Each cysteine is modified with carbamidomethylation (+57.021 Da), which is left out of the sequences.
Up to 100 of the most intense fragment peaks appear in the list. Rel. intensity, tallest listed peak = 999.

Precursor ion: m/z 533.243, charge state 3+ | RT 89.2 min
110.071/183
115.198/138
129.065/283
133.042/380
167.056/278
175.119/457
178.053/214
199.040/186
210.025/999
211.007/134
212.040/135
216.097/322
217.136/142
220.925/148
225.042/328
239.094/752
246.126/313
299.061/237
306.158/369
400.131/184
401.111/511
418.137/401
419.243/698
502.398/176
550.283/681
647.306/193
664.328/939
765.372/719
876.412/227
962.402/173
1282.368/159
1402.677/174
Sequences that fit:
1. QECLSSQTNMLMR (0.99)
Molecular formula: C62H108N20O23S3; Monoisotopic mass: 1596.7058 Da; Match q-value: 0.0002; Precursor neutral mass: 1596.707 Da; Residues whose order the peaks leave open: Q1-C3, L4-Q7
Fragment annotation:
C(cam) immonium: 133.042
y1: 175.119
int. SQ: 216.097
y2: 306.158
b3-H2O: 400.131
b3-NH3: 401.111
b3: 418.137
y3: 419.243
y4: 550.283
y5: 664.328
y6: 765.372
y7-NH3: 876.412

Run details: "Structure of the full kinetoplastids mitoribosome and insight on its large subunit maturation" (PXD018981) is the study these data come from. Species in the dataset: Leishmania tarentolae and Trypanosoma cruzi cruzi. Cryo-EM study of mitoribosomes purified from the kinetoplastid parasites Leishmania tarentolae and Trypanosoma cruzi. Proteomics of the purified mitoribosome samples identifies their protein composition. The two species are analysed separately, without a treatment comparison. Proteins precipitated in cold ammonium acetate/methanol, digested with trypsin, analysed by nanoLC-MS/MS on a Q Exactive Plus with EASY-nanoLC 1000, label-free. Proteolysis: trypsin.